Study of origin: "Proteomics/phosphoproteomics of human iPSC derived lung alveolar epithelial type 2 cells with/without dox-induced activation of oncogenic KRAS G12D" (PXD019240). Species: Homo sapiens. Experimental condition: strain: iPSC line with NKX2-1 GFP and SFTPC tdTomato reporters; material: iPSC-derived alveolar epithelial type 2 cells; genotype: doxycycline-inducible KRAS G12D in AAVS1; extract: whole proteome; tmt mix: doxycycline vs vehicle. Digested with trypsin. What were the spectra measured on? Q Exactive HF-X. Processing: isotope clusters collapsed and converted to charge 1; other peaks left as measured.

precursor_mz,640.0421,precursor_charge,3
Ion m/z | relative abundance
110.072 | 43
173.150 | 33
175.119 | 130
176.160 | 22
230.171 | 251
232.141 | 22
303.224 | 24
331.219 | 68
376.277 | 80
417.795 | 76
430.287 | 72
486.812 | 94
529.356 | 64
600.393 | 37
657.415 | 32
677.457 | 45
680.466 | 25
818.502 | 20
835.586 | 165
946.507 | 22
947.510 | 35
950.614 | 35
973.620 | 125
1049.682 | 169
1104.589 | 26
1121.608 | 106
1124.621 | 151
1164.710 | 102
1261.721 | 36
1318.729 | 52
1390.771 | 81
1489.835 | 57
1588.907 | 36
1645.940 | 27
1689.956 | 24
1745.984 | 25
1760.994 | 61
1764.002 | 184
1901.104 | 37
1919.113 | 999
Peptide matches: {"[TMT6plex]-TVVAGSSDAAQK[TMT6plex]AVR": 0.99}
Mods: a TMT 6/10/11-plex tag on the N-terminus and a TMT 6/10/11-plex tag on K12; Elemental formula: C76[13C]8H146N22[15N]2O26; Mass error: -0.2 ppm; Intensity explained: 24%; Bonds covered: 7 of 14; From protein: Putative hydrolase DDAH2 (DDAH2, O95865); Organism: Homo sapiens; Residues the ladder does not order: S6-D8, A9-V14
Peak identities:
whole tag: 230.171
y1: 175.119
y7 2+: 486.812
b2: 430.287
b1: 331.219
b3: 529.356
y11: 1318.729
b4: 600.393
y10: 1261.721
b5: 657.415
a1: 303.224
b8: 946.507